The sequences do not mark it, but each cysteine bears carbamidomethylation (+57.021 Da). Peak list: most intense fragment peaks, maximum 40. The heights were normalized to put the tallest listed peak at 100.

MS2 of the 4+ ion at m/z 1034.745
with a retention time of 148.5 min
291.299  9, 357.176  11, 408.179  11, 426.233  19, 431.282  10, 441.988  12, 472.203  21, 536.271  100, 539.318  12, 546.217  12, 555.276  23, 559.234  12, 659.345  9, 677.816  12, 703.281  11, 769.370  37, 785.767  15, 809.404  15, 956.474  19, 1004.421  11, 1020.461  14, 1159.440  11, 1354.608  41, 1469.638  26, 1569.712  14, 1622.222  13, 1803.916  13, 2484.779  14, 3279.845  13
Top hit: DLQDSVNTFGANNPLTNLVPSLQEVDPDDAFSSVPYEK
Assignment confidence: low, 60%
Other possibilities: another sequence or form [low, 40%]
Precursor neutral mass: 4134.951 Da
Identified fragments:
357.176  b3
426.233  int(NPLT)
472.203  b4
536.271  y4
539.318  int(PLTNL)
546.217  int(PDDAF)
555.276  int(PSLQE)
559.234  b5
677.816  y12++
809.404  y7
956.474  y8
1020.461  b9
1354.608  y12
1469.638  y13
1569.712  b15-NH3

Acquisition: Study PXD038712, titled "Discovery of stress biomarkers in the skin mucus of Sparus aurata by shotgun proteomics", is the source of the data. Derived from Sparus aurata. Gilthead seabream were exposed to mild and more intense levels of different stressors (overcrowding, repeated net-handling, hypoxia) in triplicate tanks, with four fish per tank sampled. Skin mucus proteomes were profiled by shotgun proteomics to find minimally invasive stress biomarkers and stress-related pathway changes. Recorded for this sample: material: skin mucus; treatment: hypoxia. Protein digestion was performed with trypsin. Run on Q Exactive.